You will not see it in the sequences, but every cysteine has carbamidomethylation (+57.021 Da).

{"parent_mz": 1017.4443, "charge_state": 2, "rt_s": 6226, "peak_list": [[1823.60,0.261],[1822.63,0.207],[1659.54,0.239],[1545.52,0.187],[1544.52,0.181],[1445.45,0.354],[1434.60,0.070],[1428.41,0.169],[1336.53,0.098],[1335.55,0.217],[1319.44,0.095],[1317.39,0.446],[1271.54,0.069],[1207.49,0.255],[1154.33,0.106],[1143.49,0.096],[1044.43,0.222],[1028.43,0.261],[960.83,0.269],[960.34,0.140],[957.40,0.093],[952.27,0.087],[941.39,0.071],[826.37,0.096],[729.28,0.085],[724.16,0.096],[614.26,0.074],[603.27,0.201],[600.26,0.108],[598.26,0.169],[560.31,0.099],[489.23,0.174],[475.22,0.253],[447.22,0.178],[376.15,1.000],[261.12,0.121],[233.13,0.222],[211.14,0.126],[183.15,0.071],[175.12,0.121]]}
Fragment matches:
y1 +R	175.12
y4 +YM[Oxidation]E	614.26
y5 +D	729.28
y7 +DI	957.40
y8 +S	1044.43
y9 +Y	1207.49
y10 +Q	1335.55
y11 +V	1434.60
b5	600.26
y9-CH4SO	1143.49
y10-CH4SO	1271.54
Peptide call: [Gln->pyro-Glu]-QIPYDVQYSDIDYM[Oxidation]ER (confidence 0.99)
Modified residues: cyclisation to pyroglutamate on the N-terminus and oxidation on M14 | Chemical formula: C90H128N20O32S | Calculated mass: 2032.8724 Da | Precursor error: +0.8 ppm | Backbone bonds with an ion: 8 of 15 | Precursor neutral mass: 2032.874 Da | Order not shown by the fragments: Q1-D5, D10-I11, Y13-E15

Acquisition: The protease here was trypsin. Instrument and fragmentation method: Q Exactive HF, HCD.